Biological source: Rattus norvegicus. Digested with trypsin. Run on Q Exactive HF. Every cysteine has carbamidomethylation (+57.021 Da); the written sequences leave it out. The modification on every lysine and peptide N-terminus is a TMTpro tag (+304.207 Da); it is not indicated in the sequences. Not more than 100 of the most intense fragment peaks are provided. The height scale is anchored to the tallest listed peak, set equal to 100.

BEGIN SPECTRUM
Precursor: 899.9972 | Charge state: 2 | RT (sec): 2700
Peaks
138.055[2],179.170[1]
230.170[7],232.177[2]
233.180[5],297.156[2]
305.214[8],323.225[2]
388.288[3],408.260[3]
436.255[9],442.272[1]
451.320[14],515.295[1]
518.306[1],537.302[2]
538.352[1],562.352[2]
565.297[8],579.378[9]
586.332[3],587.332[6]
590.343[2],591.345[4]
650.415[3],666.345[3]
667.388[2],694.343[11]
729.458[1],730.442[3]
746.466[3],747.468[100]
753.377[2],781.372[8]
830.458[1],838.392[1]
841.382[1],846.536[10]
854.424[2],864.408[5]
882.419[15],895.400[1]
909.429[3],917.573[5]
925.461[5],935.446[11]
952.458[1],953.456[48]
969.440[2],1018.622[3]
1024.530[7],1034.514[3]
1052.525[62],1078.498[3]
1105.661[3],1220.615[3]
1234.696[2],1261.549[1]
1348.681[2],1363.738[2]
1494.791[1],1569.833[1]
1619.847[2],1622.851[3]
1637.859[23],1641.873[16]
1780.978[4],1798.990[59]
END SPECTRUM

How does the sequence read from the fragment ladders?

Since the precursor at m/z 899.9972 has charge 2+, its neutral mass is 1797.980 Da.

Starting from water plus a proton (19.018), the y series reads from the C-terminus:
y1 451.320: +432.302 = K(+304.21)
y2 579.378: +128.058 = Q
y3 650.415: +71.037 = A
y4 747.468: +97.053 = P
y5 846.536: +99.068 = V
y6 917.573: +71.037 = A
y7 1018.622: +101.049 = T
y8 1105.661: +87.039 = S
y9 1234.696: +129.035 = E
y10 1363.738: +129.042 = E
MH+ minus the last y ion: 435.25 = M with the terminal +304.21

b series, N-terminal end first, starting from the mass of a proton (1.007):
b1 436.255: +435.248 = M with the terminal +304.21
b2 565.297: +129.042 = E
b3 694.343: +129.046 = E
b4 781.372: +87.029 = S
b5 882.419: +101.047 = T
b6 953.456: +71.037 = A
b7 1052.525: +99.069 = V
b9 1220.615: +168.090 = possibly A + P
b10 1348.681: +128.066 = Q
From the final b ion to the full peptide (MH+, water subtracted): 432.30 = K(+304.21)

Calculated mass 1797.979 Da; matched peptide MEESTAVPAQK.

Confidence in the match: 99%
Marked peaks:
internal PAQ	297.156
cleaved tag	305.214
a_1+	408.260
b_1+	436.255
y_1+	451.320
a_2+	537.302
y_2-NH3+	562.352
b_2+	565.297
y_2+	579.378
y_3+	650.415
a_3+	666.345
b_3+	694.343
y_4-H2O+	729.458
y_4-NH3+	730.442
y_4+	747.468
a_4+	753.377
b_4+	781.372
y_5+	846.536
a_5+	854.424
b_5-H2O+	864.408
b_5+	882.419
y_6+	917.573
a_6+	925.461
b_6-H2O+	935.446
b_6+	953.456
y_7+	1018.622
a_7+	1024.530
b_7-H2O+	1034.514
b_7+	1052.525
y_8+	1105.661
b_9+	1220.615
y_9+	1234.696
b_10+	1348.681
y_10+	1363.738
parent+	1798.990